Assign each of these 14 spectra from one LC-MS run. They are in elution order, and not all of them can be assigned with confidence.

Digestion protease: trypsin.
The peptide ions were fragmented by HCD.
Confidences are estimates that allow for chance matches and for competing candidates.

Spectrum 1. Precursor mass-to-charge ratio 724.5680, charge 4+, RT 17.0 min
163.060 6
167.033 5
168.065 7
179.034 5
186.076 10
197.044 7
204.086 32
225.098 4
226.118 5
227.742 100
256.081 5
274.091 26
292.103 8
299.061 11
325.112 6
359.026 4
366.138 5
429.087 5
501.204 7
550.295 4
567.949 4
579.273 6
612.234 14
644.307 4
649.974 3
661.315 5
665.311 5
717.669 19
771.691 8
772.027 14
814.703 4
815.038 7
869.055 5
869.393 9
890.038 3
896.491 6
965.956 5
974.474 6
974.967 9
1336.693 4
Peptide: no peptide assigned

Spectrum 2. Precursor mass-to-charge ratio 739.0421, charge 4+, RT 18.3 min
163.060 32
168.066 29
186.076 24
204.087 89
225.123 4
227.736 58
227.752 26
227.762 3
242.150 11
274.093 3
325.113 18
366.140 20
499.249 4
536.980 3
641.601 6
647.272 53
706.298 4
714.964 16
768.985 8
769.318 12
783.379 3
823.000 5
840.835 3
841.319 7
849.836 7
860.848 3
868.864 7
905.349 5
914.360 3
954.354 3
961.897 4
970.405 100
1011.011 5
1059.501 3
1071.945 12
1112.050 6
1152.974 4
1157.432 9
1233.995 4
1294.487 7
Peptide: LQQEFHC[+57.0215]C[+57.0215]GSN[+1216.4229]NSR - probable
Cleavages seen: 3 of 13 | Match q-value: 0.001
Interpreted peaks: 168.066 -> HexNAc-2H2O, 186.076 -> HexNAc-H2O, 204.087 -> HexNAc, 225.123 -> b2-NH3, 242.150 -> b2, 366.140 -> HexHexNAc, 499.249 -> b4, 647.272 -> Y1+++, 714.964 -> Y2+++, 768.985 -> Y3+++, 769.318 -> Y3+++ isotope, 783.379 -> b6, 823.000 -> Y4+++, 868.864 -> Y0++, 954.354 -> y8, 970.405 -> Y1++, 1071.945 -> Y2++, 1152.974 -> Y3++, 1233.995 -> Y4++

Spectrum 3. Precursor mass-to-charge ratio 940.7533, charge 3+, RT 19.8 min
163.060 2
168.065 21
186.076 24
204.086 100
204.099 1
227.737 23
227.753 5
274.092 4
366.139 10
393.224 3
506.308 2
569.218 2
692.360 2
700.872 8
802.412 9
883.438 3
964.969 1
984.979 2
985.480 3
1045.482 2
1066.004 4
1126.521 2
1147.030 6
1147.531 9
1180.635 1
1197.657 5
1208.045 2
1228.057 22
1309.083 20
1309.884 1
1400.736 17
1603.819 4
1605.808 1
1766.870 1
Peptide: VGVHIN[+1622.5816]TTQTK - probable
Cleavages seen: 2 of 10 | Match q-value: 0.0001
Interpreted peaks: 168.065 -> HexNAc-2H2O, 186.076 -> HexNAc-H2O, 204.086 -> HexNAc, 366.139 -> HexHexNAc, 393.224 -> b4, 506.308 -> b5, 692.360 -> y6, 700.872 -> Y1++, 802.412 -> Y2++, 883.438 -> Y3++, 1045.482 -> Y5++, 1197.657 -> Y0, 1400.736 -> Y1, 1603.819 -> Y2

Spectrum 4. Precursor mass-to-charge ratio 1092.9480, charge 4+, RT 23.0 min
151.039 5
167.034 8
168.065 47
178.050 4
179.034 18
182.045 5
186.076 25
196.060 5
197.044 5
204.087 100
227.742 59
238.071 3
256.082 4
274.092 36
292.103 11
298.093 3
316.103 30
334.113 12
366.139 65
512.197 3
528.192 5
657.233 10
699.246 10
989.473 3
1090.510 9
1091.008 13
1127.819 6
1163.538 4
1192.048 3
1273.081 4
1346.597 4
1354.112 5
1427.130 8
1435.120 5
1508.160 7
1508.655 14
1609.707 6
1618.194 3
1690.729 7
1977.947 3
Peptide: unassigned

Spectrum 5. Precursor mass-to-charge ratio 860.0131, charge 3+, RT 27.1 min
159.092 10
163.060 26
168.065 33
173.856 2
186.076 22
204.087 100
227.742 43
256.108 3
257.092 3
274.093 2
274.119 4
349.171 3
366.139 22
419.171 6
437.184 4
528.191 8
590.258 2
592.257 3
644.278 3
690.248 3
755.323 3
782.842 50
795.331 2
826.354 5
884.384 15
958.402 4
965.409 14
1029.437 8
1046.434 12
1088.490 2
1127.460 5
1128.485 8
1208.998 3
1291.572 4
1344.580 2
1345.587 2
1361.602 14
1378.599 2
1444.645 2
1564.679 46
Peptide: WSYVAYN[+1216.4229]ESDK - probable
Cleavages seen: 7 of 10 | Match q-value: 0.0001
Interpreted peaks: 159.092 -> imm W, 168.065 -> HexNAc-2H2O, 186.076 -> HexNAc-H2O, 204.087 -> HexNAc, 256.108 -> b2-H2O, 274.119 -> b2, 349.171 -> y3, 366.139 -> HexHexNAc, 419.171 -> b3-H2O, 437.184 -> b3, 528.191 -> Hex2HexNAc, 592.257 -> y5, 755.323 -> y6, 782.842 -> Y1++, 826.354 -> y7, 884.384 -> b7, 965.409 -> Y3++, 1046.434 -> Y4++, 1088.490 -> y9, 1127.460 -> Y5++, 1361.602 -> Y0, 1564.679 -> Y1

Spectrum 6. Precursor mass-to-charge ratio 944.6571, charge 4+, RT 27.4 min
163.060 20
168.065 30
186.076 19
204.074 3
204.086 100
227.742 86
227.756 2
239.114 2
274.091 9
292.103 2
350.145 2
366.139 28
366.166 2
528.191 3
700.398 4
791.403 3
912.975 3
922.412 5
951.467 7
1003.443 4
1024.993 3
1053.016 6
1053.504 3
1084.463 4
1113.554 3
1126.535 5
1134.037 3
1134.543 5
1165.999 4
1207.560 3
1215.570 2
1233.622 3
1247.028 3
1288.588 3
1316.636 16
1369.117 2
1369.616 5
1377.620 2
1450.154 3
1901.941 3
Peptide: THNLTNLNPDLQYR carrying about 2077 Da of N-glycan of unsettled composition - probable
Interpreted peaks: 168.065 -> HexNAc-2H2O, 186.076 -> HexNAc-H2O, 204.086 -> HexNAc, 239.114 -> b2, 366.139 -> HexHexNAc, 528.191 -> Hex2HexNAc, 791.403 -> y6, 951.467 -> Y1++, 1053.016 -> Y2++, 1134.037 -> Y3++, 1134.543 -> Y3++ isotope, 1233.622 -> b11, 1901.941 -> Y1

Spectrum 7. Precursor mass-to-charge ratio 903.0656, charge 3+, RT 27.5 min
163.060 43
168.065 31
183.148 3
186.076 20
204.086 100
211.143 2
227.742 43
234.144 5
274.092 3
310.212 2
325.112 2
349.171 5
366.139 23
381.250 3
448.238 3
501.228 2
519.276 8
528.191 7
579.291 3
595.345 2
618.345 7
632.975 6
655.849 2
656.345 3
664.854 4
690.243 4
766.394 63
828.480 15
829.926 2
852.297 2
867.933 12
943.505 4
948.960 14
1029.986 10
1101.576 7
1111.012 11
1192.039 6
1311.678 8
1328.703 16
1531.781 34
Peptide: LNGTDPIVAVDSK, glycosylated (about 1378 Da of glycan, composition uncertain) - probable
Interpreted peaks: 168.065 -> HexNAc-2H2O, 183.148 -> internal PI-CO, 186.076 -> HexNAc-H2O, 204.086 -> HexNAc, 211.143 -> internal PI, 234.144 -> y2, 310.212 -> internal PIV, 349.171 -> y3, 366.139 -> HexHexNAc, 381.250 -> internal PIVA, 448.238 -> y4, 501.228 -> b5, 519.276 -> y5, 528.191 -> Hex2HexNAc, 595.345 -> internal PIVAVD, 618.345 -> y6, 632.975 -> Y3+++, 664.854 -> Y0++, 766.394 -> Y1++, 828.480 -> y8, 867.933 -> Y2++, 943.505 -> y9, 948.960 -> Y3++, 1029.986 -> Y4++, 1101.576 -> y11, 1111.012 -> Y5++, 1328.703 -> Y0, 1531.781 -> Y1

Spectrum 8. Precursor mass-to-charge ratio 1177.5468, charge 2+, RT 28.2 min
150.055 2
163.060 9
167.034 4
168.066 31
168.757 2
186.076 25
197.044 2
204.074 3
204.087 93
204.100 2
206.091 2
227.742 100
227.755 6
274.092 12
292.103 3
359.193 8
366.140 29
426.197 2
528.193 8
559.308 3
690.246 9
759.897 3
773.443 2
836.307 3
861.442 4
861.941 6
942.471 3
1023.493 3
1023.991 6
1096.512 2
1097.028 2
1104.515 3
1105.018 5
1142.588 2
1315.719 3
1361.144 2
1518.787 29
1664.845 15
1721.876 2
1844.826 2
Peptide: VNETVTITVPDK plus an N-glycan near 1038 Da; its composition is open - probable
Interpreted peaks: 168.066 -> HexNAc-2H2O, 186.076 -> HexNAc-H2O, 204.087 -> HexNAc, 359.193 -> y3, 366.140 -> HexHexNAc, 426.197 -> b4-H2O, 528.193 -> Hex2HexNAc, 559.308 -> y5, 759.897 -> Y1++, 773.443 -> y7, 861.442 -> Y2++, 861.941 -> Y2++ isotope, 942.471 -> Y3++, 1023.493 -> Y4++, 1023.991 -> Y4++ isotope, 1104.515 -> Y5++, 1105.018 -> Y5++ isotope, 1315.719 -> Y0, 1518.787 -> Y1, 1664.845 -> Y1+Fuc, 1721.876 -> Y2

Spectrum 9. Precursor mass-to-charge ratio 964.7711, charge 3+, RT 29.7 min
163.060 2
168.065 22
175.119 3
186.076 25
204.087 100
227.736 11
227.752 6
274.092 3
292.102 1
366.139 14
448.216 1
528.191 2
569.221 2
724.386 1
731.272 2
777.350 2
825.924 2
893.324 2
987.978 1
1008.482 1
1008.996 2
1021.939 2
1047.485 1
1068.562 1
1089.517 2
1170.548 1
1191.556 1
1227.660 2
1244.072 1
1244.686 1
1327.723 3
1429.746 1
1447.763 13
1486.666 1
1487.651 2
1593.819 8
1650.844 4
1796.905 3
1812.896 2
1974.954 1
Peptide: IETILLNGTDR plus an N-glycan near 1648 Da; its composition is open - probable
Interpreted peaks: 168.065 -> HexNAc-2H2O, 175.119 -> y1, 186.076 -> HexNAc-H2O, 204.087 -> HexNAc, 366.139 -> HexHexNAc, 448.216 -> y4, 528.191 -> Hex2HexNAc, 724.386 -> Y1++, 825.924 -> Y2++, 987.978 -> Y4++, 1244.686 -> Y0, 1447.763 -> Y1, 1593.819 -> Y1+Fuc, 1650.844 -> Y2, 1796.905 -> Y2+Fuc, 1812.896 -> Y3, 1974.954 -> Y4

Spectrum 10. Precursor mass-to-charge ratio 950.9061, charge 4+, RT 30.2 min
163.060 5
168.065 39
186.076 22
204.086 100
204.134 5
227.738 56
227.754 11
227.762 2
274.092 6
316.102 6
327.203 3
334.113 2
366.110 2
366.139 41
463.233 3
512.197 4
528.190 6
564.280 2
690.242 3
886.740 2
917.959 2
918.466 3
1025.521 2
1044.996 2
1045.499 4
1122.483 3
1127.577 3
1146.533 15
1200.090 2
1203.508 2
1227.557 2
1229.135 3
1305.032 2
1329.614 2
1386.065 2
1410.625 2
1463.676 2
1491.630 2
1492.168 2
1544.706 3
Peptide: VINFYAGANQSM[+15.9949]NVTC[+57.0215]VGK, glycosylated (about 1712 Da of glycan, composition uncertain) - probable
Interpreted peaks: 168.065 -> HexNAc-2H2O, 186.076 -> HexNAc-H2O, 204.086 -> HexNAc, 204.134 -> y2, 327.203 -> b3, 366.139 -> HexHexNAc, 463.233 -> y4, 512.197 -> HexHexNAcFuc, 528.190 -> Hex2HexNAc, 564.280 -> y5, 1044.996 -> Y0++, 1045.499 -> Y0++ isotope, 1122.483 -> y10-NH3, 1146.533 -> Y1++

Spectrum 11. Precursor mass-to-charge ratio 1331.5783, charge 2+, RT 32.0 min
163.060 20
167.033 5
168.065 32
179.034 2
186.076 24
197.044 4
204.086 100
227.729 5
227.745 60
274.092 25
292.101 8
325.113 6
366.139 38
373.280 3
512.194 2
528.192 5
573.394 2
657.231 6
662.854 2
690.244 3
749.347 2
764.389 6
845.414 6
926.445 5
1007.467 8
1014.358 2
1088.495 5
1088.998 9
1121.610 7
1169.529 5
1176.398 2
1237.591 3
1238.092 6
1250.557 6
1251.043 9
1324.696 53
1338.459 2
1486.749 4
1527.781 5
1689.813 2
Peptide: SAENFTVLIK carrying about 1541 Da of N-glycan of unsettled composition - probable
Interpreted peaks: 168.065 -> HexNAc-2H2O, 186.076 -> HexNAc-H2O, 204.086 -> HexNAc, 366.139 -> HexHexNAc, 373.280 -> y3, 528.192 -> Hex2HexNAc, 573.394 -> y5, 662.854 -> Y1++, 749.347 -> b7, 764.389 -> Y2++, 845.414 -> b8-NH3, 926.445 -> Y4++, 1007.467 -> Y5++, 1121.610 -> Y0, 1324.696 -> Y1, 1527.781 -> Y2, 1689.813 -> Y3

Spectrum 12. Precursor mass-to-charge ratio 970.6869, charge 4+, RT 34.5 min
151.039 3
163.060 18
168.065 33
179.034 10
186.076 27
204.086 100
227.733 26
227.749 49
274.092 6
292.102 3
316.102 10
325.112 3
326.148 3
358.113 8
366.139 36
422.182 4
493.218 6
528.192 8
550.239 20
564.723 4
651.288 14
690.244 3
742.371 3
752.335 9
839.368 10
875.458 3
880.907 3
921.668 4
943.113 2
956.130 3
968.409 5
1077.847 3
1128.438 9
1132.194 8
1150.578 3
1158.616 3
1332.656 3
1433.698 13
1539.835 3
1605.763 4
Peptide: WLNRPQNISILTVC[+57.0215]ESTTGAC[+57.0215]SR plus an N-glycan near 1216 Da; its composition is open - probable
Interpreted peaks: 168.065 -> HexNAc-2H2O, 186.076 -> HexNAc-H2O, 204.086 -> HexNAc, 326.148 -> y6++, 366.139 -> HexHexNAc, 422.182 -> y3, 493.218 -> y4, 528.192 -> Hex2HexNAc, 550.239 -> y5, 564.723 -> y10++, 651.288 -> y6, 752.335 -> y7, 839.368 -> y8, 956.130 -> Y1+++, 968.409 -> y9, 1077.847 -> Y3+++, 1128.438 -> y10, 1433.698 -> Y1++

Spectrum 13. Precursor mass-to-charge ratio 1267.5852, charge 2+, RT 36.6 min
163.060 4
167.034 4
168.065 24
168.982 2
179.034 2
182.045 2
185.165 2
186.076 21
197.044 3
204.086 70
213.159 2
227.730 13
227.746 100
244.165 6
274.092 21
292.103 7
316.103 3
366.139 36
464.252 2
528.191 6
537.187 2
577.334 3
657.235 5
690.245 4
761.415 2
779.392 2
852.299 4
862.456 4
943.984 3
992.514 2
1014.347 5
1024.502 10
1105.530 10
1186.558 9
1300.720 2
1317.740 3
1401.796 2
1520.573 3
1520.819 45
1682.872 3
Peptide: LVVNISDLGYPK carrying about 1216 Da of N-glycan of unsettled composition - probable
Interpreted peaks: 168.065 -> HexNAc-2H2O, 185.165 -> a2, 186.076 -> HexNAc-H2O, 204.086 -> HexNAc, 213.159 -> b2, 244.165 -> y2, 366.139 -> HexHexNAc, 464.252 -> y4, 528.191 -> Hex2HexNAc, 577.334 -> y5, 779.392 -> y7, 862.456 -> Y2++, 1024.502 -> Y4++, 1105.530 -> Y5++, 1317.740 -> Y0, 1520.819 -> Y1

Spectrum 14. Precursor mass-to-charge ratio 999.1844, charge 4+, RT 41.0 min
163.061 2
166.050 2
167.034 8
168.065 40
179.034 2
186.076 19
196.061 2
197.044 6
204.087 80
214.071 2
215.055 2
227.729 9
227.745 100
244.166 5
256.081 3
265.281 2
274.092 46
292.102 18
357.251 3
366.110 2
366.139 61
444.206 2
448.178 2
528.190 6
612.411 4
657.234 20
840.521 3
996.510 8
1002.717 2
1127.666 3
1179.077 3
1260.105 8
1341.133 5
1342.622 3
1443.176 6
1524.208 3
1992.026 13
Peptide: LDN[+2204.7724]TSMSTVIDGVVLPK - probable
Cleavages seen: 6 of 16 | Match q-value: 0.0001
Interpreted peaks: 168.065 -> HexNAc-2H2O, 186.076 -> HexNAc-H2O, 204.087 -> HexNAc, 244.166 -> y2, 274.092 -> NeuAc-H2O, 292.102 -> NeuAc, 357.251 -> y3, 366.139 -> HexHexNAc, 444.206 -> b4, 528.190 -> Hex2HexNAc, 612.411 -> y6, 657.234 -> HexHexNAcNeuAc, 840.521 -> y8, 996.510 -> Y1++, 1127.666 -> y11, 1179.077 -> Y3++, 1260.105 -> Y4++, 1341.133 -> Y5++, 1992.026 -> Y1